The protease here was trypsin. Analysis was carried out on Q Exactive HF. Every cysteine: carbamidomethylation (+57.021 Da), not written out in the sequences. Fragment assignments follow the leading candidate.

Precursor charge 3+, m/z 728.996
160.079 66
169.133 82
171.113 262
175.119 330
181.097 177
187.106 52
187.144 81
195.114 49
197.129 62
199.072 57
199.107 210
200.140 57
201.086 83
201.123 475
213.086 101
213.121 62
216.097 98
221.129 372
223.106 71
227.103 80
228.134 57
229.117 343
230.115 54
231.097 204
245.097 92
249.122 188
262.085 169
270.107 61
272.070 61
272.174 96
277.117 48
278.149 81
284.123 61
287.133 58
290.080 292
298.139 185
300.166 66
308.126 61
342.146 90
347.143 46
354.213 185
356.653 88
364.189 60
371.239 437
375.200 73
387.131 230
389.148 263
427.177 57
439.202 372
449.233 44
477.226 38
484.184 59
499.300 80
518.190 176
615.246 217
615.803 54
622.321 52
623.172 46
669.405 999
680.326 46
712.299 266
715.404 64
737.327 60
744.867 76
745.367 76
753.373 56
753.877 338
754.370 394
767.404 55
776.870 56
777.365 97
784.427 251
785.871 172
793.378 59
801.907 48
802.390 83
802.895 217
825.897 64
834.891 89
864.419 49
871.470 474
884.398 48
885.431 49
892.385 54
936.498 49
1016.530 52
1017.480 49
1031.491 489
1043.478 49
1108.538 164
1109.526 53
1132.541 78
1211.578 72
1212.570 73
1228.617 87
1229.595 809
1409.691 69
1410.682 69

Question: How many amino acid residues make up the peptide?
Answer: 19 residues in total.

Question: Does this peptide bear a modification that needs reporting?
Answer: Yes. On the peptide: oxidation on M8 and deamidation on N13.

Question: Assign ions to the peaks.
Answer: 169.133 = int. PV-CO; 171.113 = int. GL; 175.119 = y1; 181.097 = int. PT-H2O; 195.114 = int. PP; 197.129 = int. PV; 199.107 = int. PT; 201.123 = a2; 227.103 = int. EP; 229.117 = b2; 245.097 = int. PM[Oxidation]; 262.085 = int. TC; 272.070 = int. EC-H2O; 290.080 = int. EC; 342.146 = int. PPM[Oxidation]; 354.213 = y3-NH3; 371.239 = y3; 387.131 = int. CEP; 389.148 = b3; 439.202 = int. PPPM[Oxidation]; 484.184 = int. CEPP; 499.300 = y4; 518.190 = b4; 615.246 = b5; 669.405 = y6; 712.299 = b6; 753.877 = y14-CH4SO++; 754.370 = y14-CH4SO++ isotope; 767.404 = y7-NH3; 776.870 = y14-H2O++; 777.365 = y14-NH3++; 784.427 = y7; 785.871 = y14++; 825.897 = y15-NH3++; 871.470 = y8; 892.385 = b8-CH4SO; 1031.491 = y9; 1132.541 = y10; 1211.578 = y11-H2O; 1212.570 = y11-NH3; 1229.595 = y11; 1409.691 = y13-CH4SO; 1410.682 = y13-CH4SO isotope

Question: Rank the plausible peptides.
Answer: VECEPPPM[Oxidation]PTCSN[Deamidated]GLQPVR, probability 85% / VECEPPP[Oxidation]MPTCSN[Deamidated]GLQPVR, probability 10%